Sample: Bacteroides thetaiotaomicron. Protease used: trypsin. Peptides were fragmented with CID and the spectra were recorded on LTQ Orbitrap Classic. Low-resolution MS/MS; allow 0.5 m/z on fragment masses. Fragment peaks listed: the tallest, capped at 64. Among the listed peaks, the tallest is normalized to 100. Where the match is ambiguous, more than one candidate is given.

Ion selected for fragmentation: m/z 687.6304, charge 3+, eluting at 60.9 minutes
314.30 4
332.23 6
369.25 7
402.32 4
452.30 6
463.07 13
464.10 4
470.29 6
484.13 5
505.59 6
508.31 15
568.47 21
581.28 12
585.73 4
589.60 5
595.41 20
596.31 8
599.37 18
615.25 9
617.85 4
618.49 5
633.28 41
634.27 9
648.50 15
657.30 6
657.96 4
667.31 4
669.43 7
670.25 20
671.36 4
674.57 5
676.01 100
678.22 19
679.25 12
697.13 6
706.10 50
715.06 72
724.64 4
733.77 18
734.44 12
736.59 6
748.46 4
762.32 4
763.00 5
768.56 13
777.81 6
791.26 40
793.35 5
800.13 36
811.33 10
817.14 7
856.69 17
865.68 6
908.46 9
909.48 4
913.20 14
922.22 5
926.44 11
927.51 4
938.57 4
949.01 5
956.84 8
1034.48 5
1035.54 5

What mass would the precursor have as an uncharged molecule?
Result 2059.869 Da; calc: (m/z − 1.00728) × 3.

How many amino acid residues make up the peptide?
The peptide is 19 residues long.

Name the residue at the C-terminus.
K (lysine).

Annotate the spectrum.
y4 = 508.31, y5 = 595.41, y7 = 811.33, y8 = 926.44, y12++ = 657.30, y13++ = 715.06, y15++ = 800.13, b3 = 332.23, b4 = 463.07, b6 = 633.28, b7 = 748.46, b10 = 1034.48, b11++ = 568.47, b14++ = 733.77, y7-H2O = 793.35, y8-H2O = 908.46, y12-H2O++ = 648.50, b6-H2O = 615.25, b15-H2O++ = 768.56, b4 iso1 = 464.10, y5 iso1 = 596.31, b6 iso1 = 634.27, y8 iso1 = 927.51

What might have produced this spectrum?
MSLMGLDGNDTDDTSPTYK
P(correct): 0.99